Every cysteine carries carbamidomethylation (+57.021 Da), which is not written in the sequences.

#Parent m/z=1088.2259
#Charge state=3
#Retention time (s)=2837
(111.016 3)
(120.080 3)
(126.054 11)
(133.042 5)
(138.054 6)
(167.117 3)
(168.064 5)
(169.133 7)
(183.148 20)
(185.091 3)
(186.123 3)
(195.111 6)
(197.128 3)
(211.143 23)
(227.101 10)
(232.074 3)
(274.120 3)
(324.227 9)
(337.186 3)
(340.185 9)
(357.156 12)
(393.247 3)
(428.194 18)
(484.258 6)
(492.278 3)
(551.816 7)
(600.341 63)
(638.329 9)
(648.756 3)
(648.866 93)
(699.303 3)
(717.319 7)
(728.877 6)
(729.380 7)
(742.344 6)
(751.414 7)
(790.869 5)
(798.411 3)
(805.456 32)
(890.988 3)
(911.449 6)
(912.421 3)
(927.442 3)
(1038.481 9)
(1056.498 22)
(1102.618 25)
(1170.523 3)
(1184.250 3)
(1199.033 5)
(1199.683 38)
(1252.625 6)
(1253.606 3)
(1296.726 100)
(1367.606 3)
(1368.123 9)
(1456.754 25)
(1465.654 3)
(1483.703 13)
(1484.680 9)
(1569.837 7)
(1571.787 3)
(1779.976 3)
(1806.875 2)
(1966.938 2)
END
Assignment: EEGKWSPELPVCAPIICPPPSIPTFATLR
P(correct): 0.90
Modifications: only the fixed ones; Source protein: Beta-2-glycoprotein 1 (APOH, P02749); Protein positions: 126-154; Order not shown by the fragments: E1-S6, P7-L9, P10-V11, C12-A13, P20-I22, P23-R29
Ion assignments:
- 1296.726: y12
- 648.866: y12++
- 600.341: y11++
- 1199.683: y11
- 805.456: y7
- 1456.754: y13
- 1102.618: y10
- 211.143: internal LP
- 1056.498: b9
- 183.148: internal LP-CO
- 428.194: internal PVCA
- 1483.703: b13
- 357.156: internal PVC
- 227.101: internal PE
- 1038.481: b9-H2O
- 638.329: internal PVCAPI
- 340.185: internal PEL
- 324.227: internal PII
- 729.380: y13++ isotope
- 717.319: b6
- 169.133: internal PV-CO
- 1569.837: y14
- 551.816: y10++
- 195.111: internal PP
- 484.258: internal PIIC
- 728.877: y13++
- 1252.625: b11
- 742.344: b13++
- 133.042: imm(C(cam))
- 790.869: b14++
- 699.303: b6-H2O
- 274.120: internal WS
- 232.074: internal CA
- 197.128: internal PV
- 492.278: internal PPPSI
- 1779.976: y16
- 186.123: y3-H2O++
- 1465.654: b13-H2O
- 167.117: internal PP-CO
- 120.080: imm(F)
- 185.091: internal SP
- 1966.938: b17

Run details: The biological source of the sample is Homo sapiens. Experimental condition: material: urine; clinical group: healthy; extract: protein fraction (ultrafiltration retentate, digested); fraction: fraction 6; method: LC-MS/MS, Q Exactive. The spectra were recorded with HCD fragmentation.